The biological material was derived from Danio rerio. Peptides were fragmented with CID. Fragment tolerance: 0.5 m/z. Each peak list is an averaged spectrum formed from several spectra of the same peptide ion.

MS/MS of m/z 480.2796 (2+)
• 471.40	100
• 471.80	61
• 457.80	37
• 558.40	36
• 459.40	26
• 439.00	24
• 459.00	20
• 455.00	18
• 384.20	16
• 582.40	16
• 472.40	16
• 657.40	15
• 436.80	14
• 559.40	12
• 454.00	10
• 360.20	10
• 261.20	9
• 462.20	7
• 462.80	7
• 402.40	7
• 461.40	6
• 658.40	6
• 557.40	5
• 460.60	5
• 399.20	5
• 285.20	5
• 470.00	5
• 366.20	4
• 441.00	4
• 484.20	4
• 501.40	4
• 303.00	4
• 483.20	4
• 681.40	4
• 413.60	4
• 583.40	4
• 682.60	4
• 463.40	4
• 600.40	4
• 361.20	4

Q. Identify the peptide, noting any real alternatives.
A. SGGTVVVVNK (99%)

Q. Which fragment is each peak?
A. 471.40 precursor-H2O^2, 558.40 y5, 459.40 y4, 384.20 b5-H2O, 582.40 b7-H2O, 657.40 y6, 436.80 y9^2, 559.40 y5+i, 360.20 y3, 261.20 y2, 402.40 b5, 658.40 y6+i, 285.20 b4-H2O, 501.40 b6, 483.20 b6-H2O, 681.40 b8-H2O, 583.40 b7-H2O+i, 600.40 b7

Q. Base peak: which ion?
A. The peak at m/z 471.40 belongs to precursor-H2O^2, i.e. the whole peptide after loss of water.

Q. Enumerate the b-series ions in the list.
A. b5, b6 and b7.